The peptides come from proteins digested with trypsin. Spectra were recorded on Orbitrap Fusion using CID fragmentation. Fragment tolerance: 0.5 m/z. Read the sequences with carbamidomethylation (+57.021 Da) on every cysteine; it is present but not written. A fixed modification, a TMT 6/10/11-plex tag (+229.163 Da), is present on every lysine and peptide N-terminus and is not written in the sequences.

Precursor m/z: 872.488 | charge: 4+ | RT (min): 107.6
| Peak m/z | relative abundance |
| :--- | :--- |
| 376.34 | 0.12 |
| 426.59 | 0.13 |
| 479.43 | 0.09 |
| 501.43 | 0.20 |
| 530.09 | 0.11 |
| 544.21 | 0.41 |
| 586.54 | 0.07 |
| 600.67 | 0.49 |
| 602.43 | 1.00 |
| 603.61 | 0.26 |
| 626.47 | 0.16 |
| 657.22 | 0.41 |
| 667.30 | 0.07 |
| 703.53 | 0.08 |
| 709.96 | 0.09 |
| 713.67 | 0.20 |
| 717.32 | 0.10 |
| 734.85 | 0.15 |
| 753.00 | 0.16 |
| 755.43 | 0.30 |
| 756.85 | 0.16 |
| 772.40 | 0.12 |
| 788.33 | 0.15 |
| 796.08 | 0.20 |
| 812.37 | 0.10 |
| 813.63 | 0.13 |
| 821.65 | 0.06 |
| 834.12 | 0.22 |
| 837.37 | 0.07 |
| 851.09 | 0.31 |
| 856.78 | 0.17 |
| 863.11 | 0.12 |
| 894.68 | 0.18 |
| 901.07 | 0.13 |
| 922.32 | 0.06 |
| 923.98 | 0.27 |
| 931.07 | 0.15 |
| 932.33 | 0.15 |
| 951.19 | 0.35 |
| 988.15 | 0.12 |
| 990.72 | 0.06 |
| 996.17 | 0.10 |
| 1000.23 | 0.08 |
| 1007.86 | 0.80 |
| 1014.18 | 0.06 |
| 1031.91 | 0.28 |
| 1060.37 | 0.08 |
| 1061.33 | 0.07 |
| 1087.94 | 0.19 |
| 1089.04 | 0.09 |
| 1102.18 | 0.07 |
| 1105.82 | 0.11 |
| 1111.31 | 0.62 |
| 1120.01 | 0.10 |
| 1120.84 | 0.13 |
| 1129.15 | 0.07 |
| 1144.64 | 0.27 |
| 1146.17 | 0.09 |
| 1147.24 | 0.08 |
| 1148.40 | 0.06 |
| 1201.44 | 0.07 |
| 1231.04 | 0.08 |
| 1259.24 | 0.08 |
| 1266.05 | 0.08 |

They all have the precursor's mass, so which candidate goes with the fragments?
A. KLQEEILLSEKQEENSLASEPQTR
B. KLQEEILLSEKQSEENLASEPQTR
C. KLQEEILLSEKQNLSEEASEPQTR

A, that is, KLQEEILLSEKQEENSLASEPQTR.

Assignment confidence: very high
Matched peaks:
| m/z | ion |
|---|---|
| 600.67 | b6++ |
| 544.21 | b5++ |
| 657.22 | b7++ |
| 1031.91 | y16++ |
| 1144.64 | y18++ |
| 834.12 | b15+++ |
| 796.08 | b14+++ |
| 713.67 | b8++ |
| 501.43 | y4+ |
| 1087.94 | y17++ |
| 753.00 | b13+++ |
| 788.33 | y7+ |
| 988.15 | y15++ |
| 863.11 | b16+++ |
| 717.32 | y6+ |
| 709.96 | b12+++ |
| 479.43 | b4++ |
| 1266.05 | y20++ |
| 1000.23 | b11++ |
| 1201.44 | y19++ |
| 1129.15 | b13++ |
| 821.65 | b10++ |